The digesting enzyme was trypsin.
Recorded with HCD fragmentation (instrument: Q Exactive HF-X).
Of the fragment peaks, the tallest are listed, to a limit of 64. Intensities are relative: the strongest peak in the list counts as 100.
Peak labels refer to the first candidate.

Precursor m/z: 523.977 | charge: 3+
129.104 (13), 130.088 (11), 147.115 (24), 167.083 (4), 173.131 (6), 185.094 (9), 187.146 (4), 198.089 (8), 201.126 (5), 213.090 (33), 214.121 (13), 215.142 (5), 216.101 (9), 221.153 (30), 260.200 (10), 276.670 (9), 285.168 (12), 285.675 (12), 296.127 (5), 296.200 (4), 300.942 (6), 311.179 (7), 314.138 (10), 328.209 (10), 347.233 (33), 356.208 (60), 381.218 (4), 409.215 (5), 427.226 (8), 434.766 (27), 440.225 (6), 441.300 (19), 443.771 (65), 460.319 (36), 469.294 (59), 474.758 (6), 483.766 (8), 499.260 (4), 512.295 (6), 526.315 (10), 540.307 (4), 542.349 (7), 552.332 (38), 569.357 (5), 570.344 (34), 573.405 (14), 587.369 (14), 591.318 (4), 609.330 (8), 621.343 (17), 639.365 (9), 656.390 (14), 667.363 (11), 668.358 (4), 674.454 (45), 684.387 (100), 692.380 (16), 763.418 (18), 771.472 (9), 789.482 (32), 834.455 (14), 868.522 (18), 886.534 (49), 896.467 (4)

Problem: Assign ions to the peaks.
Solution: y1-H2O = 129.104 | y1-NH3 = 130.088 | y1 = 147.115 | int. IS-CO = 173.131 | int. PD-CO = 185.094 | int. IT-CO = 187.146 | int. TN-H2O = 198.089 | int. IS = 201.126 | int. PD = 213.090 | int. IT = 215.142 | int. TN = 216.101 | y2 = 260.200 | b5-H2O++ = 276.670 | b2 = 285.168 | b5++ = 285.675 | int. PDT-H2O = 296.127 | int. PDT = 314.138 | y3 = 347.233 | b3 = 356.208 | int. PDTI = 427.226 | y8-H2O++ = 434.766 | b8-NH3++ = 440.225 | a4 = 441.300 | y8++ = 443.771 | y4 = 460.319 | b4 = 469.294 | b9++ = 499.260 | int. PDTII = 540.307 | a5 = 542.349 | b5-H2O = 552.332 | b5 = 570.344 | y5 = 573.405 | a6 = 656.390 | b6-NH3 = 667.363 | y6 = 674.454 | b6 = 684.387 | y7-H2O = 771.472 | y7 = 789.482 | y8-H2O = 868.522 | y8 = 886.534 | b8 = 896.467

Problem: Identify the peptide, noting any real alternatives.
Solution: RQAITNPDTIISIK [99%]

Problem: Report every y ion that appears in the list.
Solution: y1, y2, y3, y4, y5, y6, y7 and y8.

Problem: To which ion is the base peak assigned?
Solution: The peak at m/z 684.387 is the ion b6, which here means the first 6 residues (RQAITN), charge 1+.

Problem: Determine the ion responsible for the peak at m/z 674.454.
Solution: m/z 674.454 represents y6, namely the last 6 residues (TIISIK), charge 1+.

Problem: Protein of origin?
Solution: Chaperone protein DnaK (dnaK, A0AB35FWL2, Leuconostoc gelidum), residues 55 to 68 (other genes whose proteins hold it: 1).